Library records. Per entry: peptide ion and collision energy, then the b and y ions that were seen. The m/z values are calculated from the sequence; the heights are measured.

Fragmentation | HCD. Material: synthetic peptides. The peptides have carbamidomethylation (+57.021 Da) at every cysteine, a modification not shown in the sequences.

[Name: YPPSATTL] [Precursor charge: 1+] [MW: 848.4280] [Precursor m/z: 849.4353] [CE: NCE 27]
# m/z (Th)	INTENSITY	Ion
233.150	30	y2
261.123	410	b2
334.197	20	y3
358.176	50	b3
445.208	120	b4
516.245	340	b5
589.319	400	y6
617.293	290	b6
686.372	999	y7
718.341	230	b7

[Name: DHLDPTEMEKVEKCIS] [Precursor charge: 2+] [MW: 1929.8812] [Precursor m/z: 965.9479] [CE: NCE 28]
# m/z (Th)	INTENSITY	Ion
110.071	40	H immonium
253.093	739	b2
366.177	529	b3
379.165	70	y3
481.204	999	b4
507.260	110	y4
578.257	30	b5
636.302	90	y5
679.305	30	b6
712.822	50	b12(2+)
735.371	50	y6
776.869	160	b13(2+)
808.347	70	b7
839.905	70	y14(2+)
856.885	300	b14(2+)
863.466	70	y7
908.434	250	y15(2+)
913.427	689	b15(2+)
939.388	30	b8
1068.430	40	b9
1123.549	60	y9
1196.525	50	b10
1295.594	30	b11
1450.692	220	y12
1565.719	40	y13

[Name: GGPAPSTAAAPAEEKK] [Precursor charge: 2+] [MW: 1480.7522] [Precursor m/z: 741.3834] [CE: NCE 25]
# m/z (Th)	INTENSITY	Ion
147.113	30	y1
212.103	470	b3
275.208	60	y2
283.140	549	b4
380.193	70	b5
404.250	40	y3
467.225	40	b6
508.275	10	y10(2+)
533.293	20	y4
568.273	40	b7
600.317	999	y12(2+)
639.310	60	b8
684.362	270	y14(2+)
701.383	240	y6
710.347	50	b9
712.873	30	y15(2+)
772.420	110	y7
781.384	80	b10
843.457	130	y8
914.494	90	y9
1015.542	60	y10
1078.516	10	b13
1102.574	70	y11
1199.627	669	y12
1207.559	20	b14
1270.664	40	y13

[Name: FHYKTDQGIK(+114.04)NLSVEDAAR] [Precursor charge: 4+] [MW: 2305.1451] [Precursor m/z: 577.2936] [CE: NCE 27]
# m/z (Th)	INTENSITY	Ion
175.119	80	y1
246.156	30	y2
285.135	320	b2
317.193	160	y3
330.669	70	y6(2+)
374.185	20	y7(2+)
396.687	90	b6(2+)
432.220	370	y4
448.198	60	b3
482.909	20	b11(3+)
489.227	30	b8(2+)
505.602	100	y13(3+)
520.604	80	b12(3+)
543.945	190	y14(3+)
545.769	70	b9(2+)
549.614	100	b13(3+)
561.263	999	y5
576.293	30	b4
577.627	70	y15(3+)
608.818	70	y10(2+)
660.331	729	y6
665.360	30	y11(2+)
666.838	120	b10(2+)
674.680	60	y17(3+)
677.341	30	b5
693.870	50	y12(2+)
720.366	30	y18(3+)
723.860	130	b11(2+)
747.363	709	y7
757.900	70	y13(2+)
780.402	90	b12(2+)
792.367	50	b6
815.413	110	y14(2+)
823.918	80	b13(2+)
860.447	80	y8
873.452	40	b14(2+)
920.426	40	b7
974.490	40	y9
977.448	30	b8
1090.532	70	b9

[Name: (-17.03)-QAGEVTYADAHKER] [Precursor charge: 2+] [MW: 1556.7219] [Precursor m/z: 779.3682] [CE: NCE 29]
# m/z (Th)	INTENSITY	Ion
175.119	180	y1
304.162	130	y2
369.140	659	b4
432.257	140	y3
468.209	220	b5
495.244	240	y8(2+)
545.767	450	y9(2+)
595.302	320	y10(2+)
640.353	460	y5
688.334	90	y12(2+)
732.320	60	b7
755.379	380	y6
826.417	589	y7
989.480	759	y8
1090.528	999	y9
1189.596	150	y10
1254.575	70	b12